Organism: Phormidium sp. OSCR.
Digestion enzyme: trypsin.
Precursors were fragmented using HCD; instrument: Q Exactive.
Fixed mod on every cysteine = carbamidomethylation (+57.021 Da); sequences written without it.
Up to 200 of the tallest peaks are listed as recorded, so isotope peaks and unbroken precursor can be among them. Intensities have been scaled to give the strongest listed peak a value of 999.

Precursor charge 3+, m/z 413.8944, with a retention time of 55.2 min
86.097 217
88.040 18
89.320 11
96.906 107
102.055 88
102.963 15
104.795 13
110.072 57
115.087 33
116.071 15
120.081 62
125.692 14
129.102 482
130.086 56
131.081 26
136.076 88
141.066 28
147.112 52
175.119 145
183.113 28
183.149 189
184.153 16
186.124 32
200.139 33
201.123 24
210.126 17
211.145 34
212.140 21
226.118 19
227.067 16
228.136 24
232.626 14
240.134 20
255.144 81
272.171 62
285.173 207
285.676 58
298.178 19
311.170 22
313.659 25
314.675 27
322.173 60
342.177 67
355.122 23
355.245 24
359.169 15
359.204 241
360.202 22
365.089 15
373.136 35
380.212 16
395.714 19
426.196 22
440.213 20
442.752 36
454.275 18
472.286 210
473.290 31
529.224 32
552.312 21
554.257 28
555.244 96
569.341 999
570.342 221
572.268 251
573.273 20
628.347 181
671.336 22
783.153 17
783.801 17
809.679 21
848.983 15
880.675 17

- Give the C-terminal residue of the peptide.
  Arginine, i.e. R.

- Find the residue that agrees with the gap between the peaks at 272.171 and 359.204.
  A difference of 87.033 is observed; it matches serine (S), residue mass 87.032.

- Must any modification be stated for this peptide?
  Modifications to report: none.

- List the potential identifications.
  AKDNEIPISPR, high, 98%

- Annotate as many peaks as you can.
  y5 569.341 | y3 359.204 | y5 M+1 570.342 | immonium L/I 86.097 | y4 472.286 | y5^2 285.173 | int(IP-CO) 183.149 | y1 175.119 | immonium E 102.055 | y2-NH3 255.144 | y3-NH3 342.177 | y2 272.171 | y5^2 M+1 285.676 | int(IP) 211.145 | b2 200.139 | y4 M+1 473.290 | b2-NH3 183.113 | int(IS) 201.123 | y4-NH3^2 228.136 | b6 671.336 | y5-NH3 552.312 | int(PIS) 298.178 | y4-H2O 454.275 | immonium D 88.040 | int(IP-CO) M+1 184.153